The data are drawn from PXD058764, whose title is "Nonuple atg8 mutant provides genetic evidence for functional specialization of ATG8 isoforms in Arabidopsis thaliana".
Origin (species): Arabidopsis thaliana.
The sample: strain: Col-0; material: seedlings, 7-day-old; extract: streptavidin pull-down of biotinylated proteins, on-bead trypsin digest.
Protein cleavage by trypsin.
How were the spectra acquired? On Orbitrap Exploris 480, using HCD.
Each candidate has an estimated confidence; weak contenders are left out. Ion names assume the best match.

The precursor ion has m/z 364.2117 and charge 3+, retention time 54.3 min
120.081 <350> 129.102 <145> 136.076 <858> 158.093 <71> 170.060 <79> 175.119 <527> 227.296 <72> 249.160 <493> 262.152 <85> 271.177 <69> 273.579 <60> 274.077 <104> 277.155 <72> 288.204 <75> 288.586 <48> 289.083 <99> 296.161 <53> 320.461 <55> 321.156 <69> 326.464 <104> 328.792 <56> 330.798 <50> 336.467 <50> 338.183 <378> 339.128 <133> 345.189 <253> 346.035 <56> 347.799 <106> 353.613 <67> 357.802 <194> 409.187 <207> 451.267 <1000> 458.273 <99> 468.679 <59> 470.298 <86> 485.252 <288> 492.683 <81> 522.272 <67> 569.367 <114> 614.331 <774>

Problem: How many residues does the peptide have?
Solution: A total of 9 residues.

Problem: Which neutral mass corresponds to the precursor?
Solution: In daltons, 1089.613, from (m/z − 1.00728) × 3.

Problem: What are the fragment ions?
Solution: 158.093: y1-NH3, 175.119: y1, 262.152: y2, 345.189: y3-CH4SO, 409.187: y3, 458.273: y4-CH4SO, 470.298: b4, 522.272: y4, 569.367: b5

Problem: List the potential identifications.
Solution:
- KIIDVLM[Oxidation]SR (confidence 90%)